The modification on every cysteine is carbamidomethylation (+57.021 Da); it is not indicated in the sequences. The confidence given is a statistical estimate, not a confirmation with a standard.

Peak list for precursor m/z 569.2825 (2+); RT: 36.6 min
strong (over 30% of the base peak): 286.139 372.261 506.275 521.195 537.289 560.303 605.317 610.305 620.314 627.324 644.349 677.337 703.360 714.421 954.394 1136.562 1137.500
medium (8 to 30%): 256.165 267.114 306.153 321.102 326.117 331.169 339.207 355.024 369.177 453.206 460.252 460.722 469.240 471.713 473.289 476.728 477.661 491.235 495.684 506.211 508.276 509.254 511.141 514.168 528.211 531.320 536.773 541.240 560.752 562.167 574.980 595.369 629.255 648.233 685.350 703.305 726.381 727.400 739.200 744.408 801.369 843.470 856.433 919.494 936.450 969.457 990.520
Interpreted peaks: a2 (267.11) | y3 (372.26) | precursor-CH4SO^2+ (537.29) | y6 (714.42) | y7 (843.47) | y8 (990.52)
Assignment: M[Oxidation]FEINDPKK (prob. 90%)
Formula: C50H80N12O16S | Precursor error: -2.8 ppm | Matched intensity: 12% | Cleavages seen: 4 of 8 | From protein: Mitochondrial import inner membrane translocase subunit tim16 (pam16, Q9C1W5)

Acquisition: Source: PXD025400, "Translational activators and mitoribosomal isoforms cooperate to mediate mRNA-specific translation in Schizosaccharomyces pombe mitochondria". The sample was obtained from Schizosaccharomyces pombe 927. Anti-cMyc immunoprecipitation from mitochondria (Mg2+), short SDS-PAGE migration, Coomassie staining, in-gel trypsin digestion; nanoElute C18 Aurora column 100 min gradient, timsTOF Pro PASEF DDA, m/z 100-1700. Recorded for this sample: material: mitochondria; extract: anti-cMyc immunoprecipitate. Protease for the digest: trypsin. The instrument was timsTOF Pro.